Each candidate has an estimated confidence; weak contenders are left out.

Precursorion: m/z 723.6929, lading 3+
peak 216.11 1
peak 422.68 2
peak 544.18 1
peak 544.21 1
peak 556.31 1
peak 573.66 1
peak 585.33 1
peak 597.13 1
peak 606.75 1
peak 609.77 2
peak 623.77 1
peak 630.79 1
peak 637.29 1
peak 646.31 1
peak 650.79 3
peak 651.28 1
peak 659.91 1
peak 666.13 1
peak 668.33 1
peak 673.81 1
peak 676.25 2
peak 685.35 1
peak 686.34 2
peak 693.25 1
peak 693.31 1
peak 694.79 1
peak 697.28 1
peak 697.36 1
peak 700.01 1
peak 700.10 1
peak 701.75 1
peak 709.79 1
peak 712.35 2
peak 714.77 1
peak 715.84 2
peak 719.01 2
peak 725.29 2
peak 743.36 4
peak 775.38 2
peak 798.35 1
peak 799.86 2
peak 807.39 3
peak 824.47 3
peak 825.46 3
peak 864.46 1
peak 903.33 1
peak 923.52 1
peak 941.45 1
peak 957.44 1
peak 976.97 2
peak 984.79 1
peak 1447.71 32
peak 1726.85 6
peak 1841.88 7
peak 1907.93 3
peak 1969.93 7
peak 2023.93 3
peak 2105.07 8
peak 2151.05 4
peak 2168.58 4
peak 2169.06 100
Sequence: AKQDIEGGNDM(+15.99)AVDHQALLK (0.90)
Molecular formula: C90H149N27O33S; Theoretical neutral mass: 2168.0532 Da; Mass error: +1.7 ppm; Explained intensity: 54%; Order not shown by the fragments: G7-A12, D14-K20
Annotated peaks:
556.31  b5
623.77  b12²⁺
668.33  b6-NH3
685.35  b6
700.01  y19³⁺
775.38  y15-CH4SO²⁺
807.39  y15²⁺
824.47  y7
976.97  y18-NH3²⁺
1726.85  y16
1841.88  y17
1969.93  y18
2169.06  precursor

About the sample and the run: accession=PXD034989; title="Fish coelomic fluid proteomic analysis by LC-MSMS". The sample was digested using trypsin. Data were collected on timsTOF Pro.